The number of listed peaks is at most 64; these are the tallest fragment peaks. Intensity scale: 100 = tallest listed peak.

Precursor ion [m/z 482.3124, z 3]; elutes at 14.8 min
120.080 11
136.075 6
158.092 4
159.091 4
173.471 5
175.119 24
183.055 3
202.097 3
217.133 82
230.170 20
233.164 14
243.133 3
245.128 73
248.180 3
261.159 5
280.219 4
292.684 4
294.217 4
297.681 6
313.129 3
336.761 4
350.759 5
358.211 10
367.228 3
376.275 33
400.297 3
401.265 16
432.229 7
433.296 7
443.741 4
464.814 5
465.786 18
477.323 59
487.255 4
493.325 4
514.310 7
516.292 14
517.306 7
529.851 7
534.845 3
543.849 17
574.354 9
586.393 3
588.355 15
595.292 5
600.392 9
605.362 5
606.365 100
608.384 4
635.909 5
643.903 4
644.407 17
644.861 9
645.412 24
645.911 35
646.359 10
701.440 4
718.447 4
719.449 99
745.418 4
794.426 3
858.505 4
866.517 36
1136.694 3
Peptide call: (tmt)-K(tmt)LVEGTLAR
P(correct): 90%
Molecular formula: C59[13C]8H119N15[15N]2O17
Share of listed intensity explained: 13%
Backbone bonds with an ion: 8 of 8
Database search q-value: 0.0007
Source protein: Transferase-like protein (CTHT_0021630, G0S3K9)
Position in protein: 1222-1230
Precursor neutral mass: 1443.915 Da
Residues whose order the peaks leave open: none
Assignments:
120.080 11 none
136.075 6 none
158.092 4 y1-NH3
159.091 4 none
173.471 5 none
175.119 24 y1
183.055 3 none
202.097 3 none
217.133 82 none
230.170 20 cleaved tag
233.164 14 none
243.133 3 none
245.128 73 none
248.180 3 none
261.159 5 none
280.219 4 none
292.684 4 none
294.217 4 b1^2
297.681 6 none
313.129 3 none
336.761 4 none
350.759 5 b2^2
358.211 10 none
367.228 3 none
376.275 33 none
400.297 3 b3^2
401.265 16 none
432.229 7 none
433.296 7 none
443.741 4 none
464.814 5 b4^2
465.786 18 none
477.323 59 none
487.255 4 none
493.325 4 b5^2
514.310 7 none
516.292 14 none
517.306 7 y5
529.851 7 none
534.845 3 b6-H2O^2
543.849 17 b6^2
574.354 9 none
586.393 3 none
588.355 15 none
595.292 5 none
600.392 9 b7^2
605.362 5 none
606.365 100 none
608.384 4 none
635.909 5 b8^2
643.903 4 none
644.407 17 none
644.861 9 none
645.412 24 none
645.911 35 none
646.359 10 none
701.440 4 none
718.447 4 none
719.449 99 none
745.418 4 y7
794.426 3 none
858.505 4 y8
866.517 36 none
1136.694 3 none

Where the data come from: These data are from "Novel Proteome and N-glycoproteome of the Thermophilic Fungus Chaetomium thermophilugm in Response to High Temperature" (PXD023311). Source organism: Thermochaetoides thermophila. Conditions of this sample: strain: CGMCC 3.17990; material: mycelium; medium: CCM medium; time: 3 days growth; temperature: 30, 50 and 55 °C mixed in one TMT set; fraction: 5. Digestion: trypsin. Mass spectrometer Q Exactive Plus, fragmentation HCD.